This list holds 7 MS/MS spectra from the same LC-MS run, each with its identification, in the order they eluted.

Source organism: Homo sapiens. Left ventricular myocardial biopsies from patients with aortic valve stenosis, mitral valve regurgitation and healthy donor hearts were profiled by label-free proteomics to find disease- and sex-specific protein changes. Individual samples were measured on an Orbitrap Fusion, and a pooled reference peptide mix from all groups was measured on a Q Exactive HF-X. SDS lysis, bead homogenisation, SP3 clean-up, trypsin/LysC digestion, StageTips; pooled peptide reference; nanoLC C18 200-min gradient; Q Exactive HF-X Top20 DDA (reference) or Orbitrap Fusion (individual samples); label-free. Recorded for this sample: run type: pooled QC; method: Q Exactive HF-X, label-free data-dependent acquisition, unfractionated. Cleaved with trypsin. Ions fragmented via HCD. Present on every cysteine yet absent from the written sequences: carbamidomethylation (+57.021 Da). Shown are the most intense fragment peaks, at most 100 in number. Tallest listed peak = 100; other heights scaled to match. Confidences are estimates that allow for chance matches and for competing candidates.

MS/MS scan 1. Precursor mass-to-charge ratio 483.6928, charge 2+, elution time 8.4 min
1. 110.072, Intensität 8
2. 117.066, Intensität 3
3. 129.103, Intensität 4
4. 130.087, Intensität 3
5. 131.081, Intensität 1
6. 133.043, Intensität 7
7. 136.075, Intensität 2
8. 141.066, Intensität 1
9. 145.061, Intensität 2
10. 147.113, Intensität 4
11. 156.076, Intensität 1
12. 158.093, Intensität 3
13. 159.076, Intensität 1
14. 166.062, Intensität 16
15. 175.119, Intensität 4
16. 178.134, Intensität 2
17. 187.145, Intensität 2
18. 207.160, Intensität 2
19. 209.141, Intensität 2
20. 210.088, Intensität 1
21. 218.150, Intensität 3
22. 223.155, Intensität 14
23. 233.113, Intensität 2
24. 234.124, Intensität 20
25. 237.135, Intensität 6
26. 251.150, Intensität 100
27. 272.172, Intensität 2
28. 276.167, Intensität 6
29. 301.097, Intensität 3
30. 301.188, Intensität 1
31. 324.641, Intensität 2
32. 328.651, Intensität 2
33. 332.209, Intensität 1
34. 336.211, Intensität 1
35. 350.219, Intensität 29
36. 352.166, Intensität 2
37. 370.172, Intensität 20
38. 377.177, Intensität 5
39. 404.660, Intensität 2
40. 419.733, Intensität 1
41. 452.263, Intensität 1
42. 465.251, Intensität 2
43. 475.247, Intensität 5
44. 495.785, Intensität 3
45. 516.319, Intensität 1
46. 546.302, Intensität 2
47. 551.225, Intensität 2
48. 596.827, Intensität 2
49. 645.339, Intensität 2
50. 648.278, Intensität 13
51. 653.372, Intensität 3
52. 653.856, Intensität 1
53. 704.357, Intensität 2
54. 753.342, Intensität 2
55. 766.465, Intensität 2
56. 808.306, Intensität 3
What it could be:
* GTCPCDTR	0.90
Molecular formula: C35H59N13O15S2
Explained peaks: 131.08 a2, 133.04 C(cam) immonium, 141.07 b2-H2O, 158.09 y1-NH3, 159.08 b2, 175.12 y1, 276.17 y2, 301.10 b3-H2O, 324.64 y5(2+), 404.66 y6(2+), 551.23 y4, 648.28 y5, 808.31 y6

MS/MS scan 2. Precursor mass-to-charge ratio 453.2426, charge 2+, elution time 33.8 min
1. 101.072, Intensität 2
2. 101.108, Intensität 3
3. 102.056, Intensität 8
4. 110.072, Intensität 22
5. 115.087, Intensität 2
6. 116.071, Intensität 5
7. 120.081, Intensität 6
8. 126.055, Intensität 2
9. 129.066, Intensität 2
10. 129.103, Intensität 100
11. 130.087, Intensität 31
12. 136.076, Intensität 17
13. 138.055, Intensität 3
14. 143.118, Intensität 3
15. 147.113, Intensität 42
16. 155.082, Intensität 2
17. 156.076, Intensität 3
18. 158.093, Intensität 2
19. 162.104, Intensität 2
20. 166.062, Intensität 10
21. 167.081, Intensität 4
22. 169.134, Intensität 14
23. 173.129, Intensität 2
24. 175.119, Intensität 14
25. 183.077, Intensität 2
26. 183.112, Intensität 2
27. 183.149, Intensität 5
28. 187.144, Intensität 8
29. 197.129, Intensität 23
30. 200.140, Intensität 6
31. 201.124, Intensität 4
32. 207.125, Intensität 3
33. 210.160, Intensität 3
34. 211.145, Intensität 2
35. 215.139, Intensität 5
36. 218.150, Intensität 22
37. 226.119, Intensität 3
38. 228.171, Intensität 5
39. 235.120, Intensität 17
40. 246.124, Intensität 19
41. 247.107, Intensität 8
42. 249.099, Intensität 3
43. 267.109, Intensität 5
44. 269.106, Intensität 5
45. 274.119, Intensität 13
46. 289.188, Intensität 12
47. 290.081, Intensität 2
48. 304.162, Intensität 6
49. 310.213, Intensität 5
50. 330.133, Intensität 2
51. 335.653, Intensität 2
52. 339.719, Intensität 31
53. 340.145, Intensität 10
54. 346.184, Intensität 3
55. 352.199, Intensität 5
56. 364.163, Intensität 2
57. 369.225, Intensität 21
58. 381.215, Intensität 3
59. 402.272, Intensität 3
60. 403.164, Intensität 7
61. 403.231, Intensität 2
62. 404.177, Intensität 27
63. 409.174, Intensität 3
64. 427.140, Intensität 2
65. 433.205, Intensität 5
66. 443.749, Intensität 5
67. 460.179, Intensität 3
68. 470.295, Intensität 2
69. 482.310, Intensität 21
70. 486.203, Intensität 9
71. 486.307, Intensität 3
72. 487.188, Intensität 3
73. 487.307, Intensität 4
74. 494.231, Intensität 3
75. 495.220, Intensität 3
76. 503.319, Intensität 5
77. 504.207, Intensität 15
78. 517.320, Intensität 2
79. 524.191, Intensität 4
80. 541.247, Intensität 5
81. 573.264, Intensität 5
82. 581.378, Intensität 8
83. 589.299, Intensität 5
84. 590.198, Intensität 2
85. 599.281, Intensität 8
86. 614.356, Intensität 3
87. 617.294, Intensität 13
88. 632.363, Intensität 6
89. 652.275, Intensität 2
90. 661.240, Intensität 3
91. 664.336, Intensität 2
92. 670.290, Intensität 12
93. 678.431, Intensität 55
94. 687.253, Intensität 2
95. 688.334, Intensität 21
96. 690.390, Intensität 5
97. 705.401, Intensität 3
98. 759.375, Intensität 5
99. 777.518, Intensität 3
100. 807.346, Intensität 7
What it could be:
* M(ox)SPATIAAK	0.98
Molecular formula: C38H68N10O13S
Explained peaks: 101.11 K immonium, 129.10 y1-H2O, 130.09 y1-NH3, 147.11 y1, 200.14 y2-H2O, 201.12 y2-NH3, 218.15 y2, 289.19 y3, 402.27 y4, 403.16 b4, 486.20 b5-H2O, 503.32 y5, 504.21 b5, 589.30 a6, 599.28 b6-H2O, 617.29 b6, 688.33 b7, 759.38 b8
Further peaks fit a co-eluting peptide: KVPVIPPR, 2+, precursor 453.30. Ions: 175.12 y1, 228.17 b2, 369.23 y3, 482.31 y4, 581.38 y5, 678.43 y6

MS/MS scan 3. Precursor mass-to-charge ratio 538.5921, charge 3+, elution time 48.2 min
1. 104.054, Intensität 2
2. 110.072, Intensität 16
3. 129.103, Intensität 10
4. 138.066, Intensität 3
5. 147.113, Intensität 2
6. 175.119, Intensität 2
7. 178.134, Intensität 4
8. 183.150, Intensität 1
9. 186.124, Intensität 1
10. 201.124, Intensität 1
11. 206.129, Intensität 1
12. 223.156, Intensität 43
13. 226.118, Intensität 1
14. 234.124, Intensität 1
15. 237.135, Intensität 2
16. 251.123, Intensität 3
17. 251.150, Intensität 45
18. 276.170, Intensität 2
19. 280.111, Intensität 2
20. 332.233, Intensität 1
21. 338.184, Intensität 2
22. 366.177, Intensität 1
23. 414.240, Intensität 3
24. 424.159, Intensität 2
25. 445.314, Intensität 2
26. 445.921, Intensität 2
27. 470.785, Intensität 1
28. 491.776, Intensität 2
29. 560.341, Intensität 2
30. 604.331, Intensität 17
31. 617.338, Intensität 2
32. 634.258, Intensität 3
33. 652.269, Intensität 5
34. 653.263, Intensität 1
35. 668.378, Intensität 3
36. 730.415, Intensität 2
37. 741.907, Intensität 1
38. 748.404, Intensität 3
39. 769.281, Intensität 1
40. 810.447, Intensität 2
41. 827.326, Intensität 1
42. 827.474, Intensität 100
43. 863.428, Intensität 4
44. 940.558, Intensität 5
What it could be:
* EVHGNDVDGMDLGKK	0.90
Molecular formula: C66H108N20O25S
Explained peaks: 104.05 M immonium, 110.07 H immonium, 129.10 y1-H2O, 147.11 y1, 201.12 a2, 332.23 y3, 338.18 a3, 366.18 b3, 445.31 y4, 560.34 y5, 634.26 b6-H2O, 652.27 b6, 748.40 y7, 863.43 y8

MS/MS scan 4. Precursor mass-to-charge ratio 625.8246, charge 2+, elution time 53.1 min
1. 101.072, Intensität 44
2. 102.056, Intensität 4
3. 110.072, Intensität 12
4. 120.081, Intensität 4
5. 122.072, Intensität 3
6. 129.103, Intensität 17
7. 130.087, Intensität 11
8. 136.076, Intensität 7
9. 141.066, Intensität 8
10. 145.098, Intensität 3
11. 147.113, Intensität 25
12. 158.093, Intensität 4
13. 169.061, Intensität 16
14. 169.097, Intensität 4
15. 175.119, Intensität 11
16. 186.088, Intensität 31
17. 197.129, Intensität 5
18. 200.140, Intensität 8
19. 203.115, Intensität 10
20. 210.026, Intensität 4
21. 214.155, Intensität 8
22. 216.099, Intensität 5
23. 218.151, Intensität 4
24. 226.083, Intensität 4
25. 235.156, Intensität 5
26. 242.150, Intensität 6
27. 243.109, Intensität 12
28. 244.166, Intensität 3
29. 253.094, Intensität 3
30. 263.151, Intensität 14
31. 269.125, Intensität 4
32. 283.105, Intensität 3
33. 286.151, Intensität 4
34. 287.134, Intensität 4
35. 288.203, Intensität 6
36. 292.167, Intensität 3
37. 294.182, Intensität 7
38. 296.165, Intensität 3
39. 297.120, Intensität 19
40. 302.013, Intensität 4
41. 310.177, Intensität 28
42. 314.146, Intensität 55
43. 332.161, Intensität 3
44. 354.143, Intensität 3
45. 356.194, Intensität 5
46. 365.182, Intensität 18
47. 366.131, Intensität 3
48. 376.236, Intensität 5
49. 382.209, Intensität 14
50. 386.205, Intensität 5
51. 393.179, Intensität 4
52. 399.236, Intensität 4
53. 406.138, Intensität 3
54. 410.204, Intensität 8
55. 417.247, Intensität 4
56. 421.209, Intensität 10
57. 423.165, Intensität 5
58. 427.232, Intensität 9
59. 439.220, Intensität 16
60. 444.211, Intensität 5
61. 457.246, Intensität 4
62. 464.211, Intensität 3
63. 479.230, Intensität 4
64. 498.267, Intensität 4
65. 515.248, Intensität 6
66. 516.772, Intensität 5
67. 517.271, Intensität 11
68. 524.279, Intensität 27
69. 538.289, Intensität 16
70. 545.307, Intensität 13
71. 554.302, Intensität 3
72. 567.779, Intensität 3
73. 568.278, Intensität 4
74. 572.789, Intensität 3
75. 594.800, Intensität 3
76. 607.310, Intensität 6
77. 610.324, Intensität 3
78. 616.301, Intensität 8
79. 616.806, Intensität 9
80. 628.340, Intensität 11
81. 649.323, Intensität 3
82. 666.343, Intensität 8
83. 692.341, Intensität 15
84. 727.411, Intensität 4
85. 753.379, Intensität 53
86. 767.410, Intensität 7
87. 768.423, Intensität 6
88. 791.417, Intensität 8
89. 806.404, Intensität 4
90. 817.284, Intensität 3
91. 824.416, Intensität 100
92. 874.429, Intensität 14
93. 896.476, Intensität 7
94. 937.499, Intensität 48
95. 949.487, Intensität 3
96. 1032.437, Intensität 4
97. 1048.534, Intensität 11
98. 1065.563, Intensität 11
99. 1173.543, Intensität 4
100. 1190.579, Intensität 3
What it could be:
* ANQLASQVEYK	0.99
Molecular formula: C54H87N15O19
Explained peaks: 101.07 Q immonium, 102.06 E immonium, 129.10 y1-H2O, 130.09 y1-NH3, 136.08 Y immonium, 147.11 y1, 158.09 a2, 169.06 b2-NH3, 186.09 b2, 214.16 int. QL-CO, 216.10 int. SQ, 242.15 int. QL, 243.11 int. NQ, 269.13 int. ASQ-H2O, 286.15 a3, 287.13 int. ASQ, 292.17 y2-H2O, 297.12 b3-NH3, 310.18 y2, 314.15 b3, 356.19 int. NQL, 386.21 int. ASQV, 399.24 a4, 410.20 b4-NH3, 421.21 y3-H2O, 427.23 b4, 439.22 y3, 444.21 int. SQVE, 498.27 b5, 524.28 y9-H2O(2+), 538.29 y4, 568.28 b6-NH3, 649.32 y5-NH3, 666.34 y5, 753.38 y6, 806.40 y7-H2O, 824.42 y7, 937.50 y8, 1048.53 y9-NH3, 1065.56 y9

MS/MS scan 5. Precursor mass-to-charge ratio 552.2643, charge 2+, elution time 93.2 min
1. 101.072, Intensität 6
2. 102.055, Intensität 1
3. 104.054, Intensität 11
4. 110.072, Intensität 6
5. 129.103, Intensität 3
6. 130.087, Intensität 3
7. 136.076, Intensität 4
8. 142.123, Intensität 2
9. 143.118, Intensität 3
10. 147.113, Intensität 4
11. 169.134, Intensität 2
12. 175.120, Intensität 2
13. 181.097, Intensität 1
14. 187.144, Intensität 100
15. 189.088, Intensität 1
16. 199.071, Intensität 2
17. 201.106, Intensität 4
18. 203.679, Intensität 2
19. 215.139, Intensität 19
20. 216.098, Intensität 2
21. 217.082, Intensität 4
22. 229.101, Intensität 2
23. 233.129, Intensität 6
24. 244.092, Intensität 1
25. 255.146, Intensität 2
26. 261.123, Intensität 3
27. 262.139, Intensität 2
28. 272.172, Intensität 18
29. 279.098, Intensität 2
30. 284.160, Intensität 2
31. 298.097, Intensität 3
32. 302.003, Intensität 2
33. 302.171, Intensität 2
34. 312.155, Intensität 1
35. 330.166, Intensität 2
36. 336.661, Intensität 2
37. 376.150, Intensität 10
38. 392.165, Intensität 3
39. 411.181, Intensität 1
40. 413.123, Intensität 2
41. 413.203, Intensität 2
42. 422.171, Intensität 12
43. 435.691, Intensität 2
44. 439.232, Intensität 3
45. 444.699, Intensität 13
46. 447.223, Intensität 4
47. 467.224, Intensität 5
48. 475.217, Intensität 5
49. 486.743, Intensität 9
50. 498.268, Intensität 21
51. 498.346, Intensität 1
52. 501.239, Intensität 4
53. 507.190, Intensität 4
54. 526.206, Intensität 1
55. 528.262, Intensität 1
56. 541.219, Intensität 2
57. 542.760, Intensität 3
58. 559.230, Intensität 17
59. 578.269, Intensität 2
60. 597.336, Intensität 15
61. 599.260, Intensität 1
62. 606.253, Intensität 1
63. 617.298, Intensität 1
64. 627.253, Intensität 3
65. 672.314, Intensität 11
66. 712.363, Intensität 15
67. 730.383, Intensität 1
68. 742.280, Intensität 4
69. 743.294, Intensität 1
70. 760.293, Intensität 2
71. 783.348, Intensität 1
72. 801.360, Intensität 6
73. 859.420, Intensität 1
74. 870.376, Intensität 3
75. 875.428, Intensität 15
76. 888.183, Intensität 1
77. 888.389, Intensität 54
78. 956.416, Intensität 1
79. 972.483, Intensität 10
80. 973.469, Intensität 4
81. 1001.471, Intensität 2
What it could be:
* MPYDVPEPR	0.99
Molecular formula: C49H74N12O15S
Explained peaks: 102.06 E immonium, 104.05 M immonium, 136.08 Y immonium, 175.12 y1, 201.11 a2, 229.10 b2, 255.15 y2-NH3, 272.17 y2, 312.16 int. DVP, 376.15 int. PYD, 392.17 b3, 475.22 int. PYDV, 486.74 y8(2+), 498.27 y4, 507.19 b4, 597.34 y5, 712.36 y6, 875.43 y7, 972.48 y8

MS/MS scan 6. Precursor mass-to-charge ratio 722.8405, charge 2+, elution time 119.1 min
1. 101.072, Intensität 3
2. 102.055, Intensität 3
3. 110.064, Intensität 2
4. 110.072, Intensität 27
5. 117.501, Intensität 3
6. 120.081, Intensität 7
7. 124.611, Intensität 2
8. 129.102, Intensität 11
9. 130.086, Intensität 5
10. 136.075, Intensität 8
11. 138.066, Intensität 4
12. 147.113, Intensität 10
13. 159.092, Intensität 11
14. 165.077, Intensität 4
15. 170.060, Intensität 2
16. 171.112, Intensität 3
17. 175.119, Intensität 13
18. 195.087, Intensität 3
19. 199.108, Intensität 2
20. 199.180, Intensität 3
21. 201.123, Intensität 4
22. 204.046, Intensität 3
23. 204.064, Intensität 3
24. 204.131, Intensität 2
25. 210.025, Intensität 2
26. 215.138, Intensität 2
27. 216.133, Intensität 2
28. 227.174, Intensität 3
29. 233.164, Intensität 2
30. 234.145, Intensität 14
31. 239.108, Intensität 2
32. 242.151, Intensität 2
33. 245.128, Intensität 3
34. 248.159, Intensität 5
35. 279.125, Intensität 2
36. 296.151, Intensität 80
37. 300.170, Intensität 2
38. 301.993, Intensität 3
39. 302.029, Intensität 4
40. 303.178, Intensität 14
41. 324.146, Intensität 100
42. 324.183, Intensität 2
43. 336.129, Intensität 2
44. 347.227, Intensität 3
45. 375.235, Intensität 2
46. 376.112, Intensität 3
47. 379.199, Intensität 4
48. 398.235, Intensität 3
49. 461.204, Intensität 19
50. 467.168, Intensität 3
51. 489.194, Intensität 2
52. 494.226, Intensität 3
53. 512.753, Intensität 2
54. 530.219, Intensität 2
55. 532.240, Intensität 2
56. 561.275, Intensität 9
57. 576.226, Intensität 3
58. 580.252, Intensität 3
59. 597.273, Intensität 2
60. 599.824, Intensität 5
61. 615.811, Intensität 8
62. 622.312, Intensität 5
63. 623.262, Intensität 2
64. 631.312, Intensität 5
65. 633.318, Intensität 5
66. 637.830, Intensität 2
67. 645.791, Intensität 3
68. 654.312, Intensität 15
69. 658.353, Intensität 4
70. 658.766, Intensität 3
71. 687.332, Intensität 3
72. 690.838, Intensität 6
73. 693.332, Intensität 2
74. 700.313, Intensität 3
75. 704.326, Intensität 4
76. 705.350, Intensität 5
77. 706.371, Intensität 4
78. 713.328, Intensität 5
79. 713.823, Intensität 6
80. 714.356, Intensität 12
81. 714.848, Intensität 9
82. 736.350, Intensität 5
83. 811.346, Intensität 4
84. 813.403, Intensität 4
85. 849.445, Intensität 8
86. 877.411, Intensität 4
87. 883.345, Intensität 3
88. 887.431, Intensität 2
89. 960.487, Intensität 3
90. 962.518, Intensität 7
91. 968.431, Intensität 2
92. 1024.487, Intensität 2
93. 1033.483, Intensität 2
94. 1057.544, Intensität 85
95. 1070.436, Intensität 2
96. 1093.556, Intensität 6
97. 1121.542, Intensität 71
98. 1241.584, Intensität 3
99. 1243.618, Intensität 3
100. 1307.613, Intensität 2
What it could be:
* (pyro)-QSHM(ox)LLIEDMTK	0.90
Molecular formula: C61H101N15O21S2
Explained peaks: 101.07 Q immonium, 102.06 E immonium, 110.07 H immonium, 129.10 y1-H2O, 130.09 y1-NH3, 147.11 y1, 248.16 y2, 336.13 b3, 379.20 y3, 494.23 y4, 623.26 y5, 690.84 parent-CH4SO(2+), 736.35 y6, 849.45 y7, 962.52 y8

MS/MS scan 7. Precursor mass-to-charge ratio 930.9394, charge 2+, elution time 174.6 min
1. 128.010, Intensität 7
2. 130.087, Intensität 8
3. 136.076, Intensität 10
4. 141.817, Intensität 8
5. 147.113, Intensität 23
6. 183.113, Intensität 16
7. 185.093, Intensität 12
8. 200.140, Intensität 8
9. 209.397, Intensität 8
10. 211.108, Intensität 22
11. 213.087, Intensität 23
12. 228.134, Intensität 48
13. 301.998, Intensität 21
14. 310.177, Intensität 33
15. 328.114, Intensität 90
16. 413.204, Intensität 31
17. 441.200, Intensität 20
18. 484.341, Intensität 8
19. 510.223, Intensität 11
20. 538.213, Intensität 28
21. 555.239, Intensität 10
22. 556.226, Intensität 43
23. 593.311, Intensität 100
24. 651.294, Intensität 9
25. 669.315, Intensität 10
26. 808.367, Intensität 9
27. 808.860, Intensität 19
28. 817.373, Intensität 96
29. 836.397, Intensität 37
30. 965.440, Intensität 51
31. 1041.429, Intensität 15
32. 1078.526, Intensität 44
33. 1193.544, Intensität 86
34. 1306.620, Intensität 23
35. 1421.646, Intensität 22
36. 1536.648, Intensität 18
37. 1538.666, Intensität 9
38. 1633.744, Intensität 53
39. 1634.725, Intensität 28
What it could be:
* INPDDIDLENEPWYK	0.99
Molecular formula: C84H121N19O29
Explained peaks: 130.09 y1-NH3, 136.08 Y immonium, 147.11 y1, 185.09 int. PD-CO, 200.14 a2, 211.11 b2-NH3, 213.09 int. PD, 228.13 b2, 310.18 y2, 328.11 int. PDD, 441.20 int. PDDI, 538.21 b5-NH3, 555.24 b5, 556.23 int. PDDID, 593.31 y4, 651.29 b6-NH3, 808.37 y13-H2O(2+), 808.86 y13-NH3(2+), 817.37 y13(2+), 836.40 y6, 965.44 y7, 1078.53 y8, 1193.54 y9, 1306.62 y10, 1421.65 y11, 1633.74 y13